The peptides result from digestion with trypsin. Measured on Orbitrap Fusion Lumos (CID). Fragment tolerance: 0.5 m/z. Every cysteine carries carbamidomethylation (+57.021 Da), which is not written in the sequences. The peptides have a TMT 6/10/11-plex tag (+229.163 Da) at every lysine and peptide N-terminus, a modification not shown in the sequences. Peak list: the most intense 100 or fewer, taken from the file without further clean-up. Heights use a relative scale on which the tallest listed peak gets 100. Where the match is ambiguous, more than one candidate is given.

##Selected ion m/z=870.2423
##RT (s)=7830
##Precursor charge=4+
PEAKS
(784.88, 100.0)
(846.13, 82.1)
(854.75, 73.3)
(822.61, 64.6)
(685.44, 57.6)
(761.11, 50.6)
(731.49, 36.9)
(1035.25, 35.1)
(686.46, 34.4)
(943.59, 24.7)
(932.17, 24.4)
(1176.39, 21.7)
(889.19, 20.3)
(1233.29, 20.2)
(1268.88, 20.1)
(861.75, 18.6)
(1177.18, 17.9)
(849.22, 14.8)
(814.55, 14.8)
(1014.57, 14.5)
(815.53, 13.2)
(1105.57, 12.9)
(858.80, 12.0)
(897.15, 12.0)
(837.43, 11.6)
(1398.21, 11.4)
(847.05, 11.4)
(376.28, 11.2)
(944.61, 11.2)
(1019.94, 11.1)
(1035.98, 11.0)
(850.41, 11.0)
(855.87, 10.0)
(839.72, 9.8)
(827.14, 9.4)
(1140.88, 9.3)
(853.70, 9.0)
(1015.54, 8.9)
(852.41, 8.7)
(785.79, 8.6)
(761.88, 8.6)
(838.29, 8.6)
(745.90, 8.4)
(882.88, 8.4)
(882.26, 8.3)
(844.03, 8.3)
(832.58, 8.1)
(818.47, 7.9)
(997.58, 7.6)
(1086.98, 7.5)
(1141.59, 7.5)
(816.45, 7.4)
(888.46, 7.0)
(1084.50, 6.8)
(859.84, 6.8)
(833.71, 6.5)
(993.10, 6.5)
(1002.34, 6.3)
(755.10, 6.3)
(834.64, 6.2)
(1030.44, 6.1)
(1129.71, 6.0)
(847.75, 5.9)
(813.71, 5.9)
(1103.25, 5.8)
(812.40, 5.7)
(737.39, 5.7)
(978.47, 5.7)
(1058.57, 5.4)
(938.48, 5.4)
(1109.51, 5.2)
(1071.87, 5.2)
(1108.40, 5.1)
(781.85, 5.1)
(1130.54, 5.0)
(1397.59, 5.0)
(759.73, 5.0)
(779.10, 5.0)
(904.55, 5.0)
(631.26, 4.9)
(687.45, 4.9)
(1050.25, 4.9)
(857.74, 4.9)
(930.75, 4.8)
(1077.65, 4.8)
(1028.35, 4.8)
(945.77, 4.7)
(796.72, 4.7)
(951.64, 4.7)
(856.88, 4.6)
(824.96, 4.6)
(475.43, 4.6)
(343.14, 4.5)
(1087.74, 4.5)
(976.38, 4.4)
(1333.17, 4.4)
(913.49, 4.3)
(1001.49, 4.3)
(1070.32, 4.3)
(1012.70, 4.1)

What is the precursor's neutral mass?
Neutral mass = 4 × (m/z − 1.00728) = 3476.940 Da.

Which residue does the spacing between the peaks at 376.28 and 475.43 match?
Here the gap is 99.15, a match for valine (V) with its residue mass of 99.07.

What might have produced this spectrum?
#1 LKGQGATFVETDSPFTAAALAEEPLVK (confidence 99%)

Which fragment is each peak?
y1 (376.28), y2 (475.43), y4 (685.44), y5 (814.55), b12++ (853.70), b13++ (897.15), y6 (943.59), y7-NH3 (997.58), y7 (1014.57), y7 isotope (1015.54), b17++ (1105.57), b18++ (1140.88), b19++ (1176.39), y22++ (1268.88)

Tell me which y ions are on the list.
y1, y2, y4, y5, y6, y7 and y22.